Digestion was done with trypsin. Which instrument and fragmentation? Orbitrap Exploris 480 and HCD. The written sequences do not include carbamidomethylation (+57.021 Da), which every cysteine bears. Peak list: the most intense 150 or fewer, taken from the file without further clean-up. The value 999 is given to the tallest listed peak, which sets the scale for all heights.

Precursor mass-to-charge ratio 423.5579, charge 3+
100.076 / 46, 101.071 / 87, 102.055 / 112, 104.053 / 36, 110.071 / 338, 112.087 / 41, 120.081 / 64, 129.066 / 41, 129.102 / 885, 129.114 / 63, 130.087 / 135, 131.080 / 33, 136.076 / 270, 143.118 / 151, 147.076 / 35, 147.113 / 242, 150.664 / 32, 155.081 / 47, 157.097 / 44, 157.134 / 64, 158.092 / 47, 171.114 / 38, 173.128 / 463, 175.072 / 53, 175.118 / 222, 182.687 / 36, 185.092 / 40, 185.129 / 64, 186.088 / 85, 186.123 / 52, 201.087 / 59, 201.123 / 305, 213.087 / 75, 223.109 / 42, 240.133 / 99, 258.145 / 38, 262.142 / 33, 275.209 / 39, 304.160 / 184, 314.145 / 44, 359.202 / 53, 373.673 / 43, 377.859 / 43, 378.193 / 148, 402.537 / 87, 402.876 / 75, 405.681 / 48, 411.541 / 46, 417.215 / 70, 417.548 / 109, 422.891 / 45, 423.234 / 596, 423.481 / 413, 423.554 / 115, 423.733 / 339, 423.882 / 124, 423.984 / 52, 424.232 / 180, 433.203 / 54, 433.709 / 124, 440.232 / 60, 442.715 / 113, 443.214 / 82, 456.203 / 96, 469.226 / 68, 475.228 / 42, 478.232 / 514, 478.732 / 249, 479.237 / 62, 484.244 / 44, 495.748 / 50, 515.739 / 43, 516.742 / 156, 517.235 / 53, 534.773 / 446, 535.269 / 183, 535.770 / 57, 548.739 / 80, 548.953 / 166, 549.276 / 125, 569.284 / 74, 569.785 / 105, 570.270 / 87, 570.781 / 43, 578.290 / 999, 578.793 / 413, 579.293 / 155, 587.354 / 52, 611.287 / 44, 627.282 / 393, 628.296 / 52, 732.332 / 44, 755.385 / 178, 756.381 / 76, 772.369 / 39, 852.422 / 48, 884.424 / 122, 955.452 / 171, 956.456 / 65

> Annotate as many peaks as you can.
175.118 y1+, 304.160 y2+, 433.203 y3+, 627.282 y5+, 314.145 y5++, 755.385 y6+, 378.193 y6++, 884.424 y7+, 442.715 y7++, 955.452 y8+, 478.232 y8++, 534.773 y9++, 578.290 y10++, 201.123 b2+, 158.092 y1-NH3+, 433.709 y7-H2O++, 469.226 y8-H2O++, 569.284 y10-H2O++, 173.128 a2+, 417.548 prec-H2O+++, 423.554 prec+++, 157.134 internal IA-CO, 185.129 internal IA, 186.123 internal KG, 201.087 internal AE, 240.133 internal EK-H2O, 258.145 internal EK, 102.055 E immonium, 110.071 H immonium, 112.087 R-NH3 immonium, 129.114 R immonium, 443.214 y7++ isotope, 478.732 y8++ isotope, 479.237 y8++ 2nd isotope, 578.793 y10++ isotope, 579.293 y10++ 2nd isotope, 956.456 y8+ isotope

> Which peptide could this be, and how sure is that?
#1 ISIAEKGHEER | firm, 99%

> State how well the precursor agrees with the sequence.
Error -0.2 ppm vs. calculated m/z 423.5580.

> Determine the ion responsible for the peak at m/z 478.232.
You are looking at y8++ at m/z 478.232, which corresponds to the last 8 residues (AEKGHEER), charge 2+.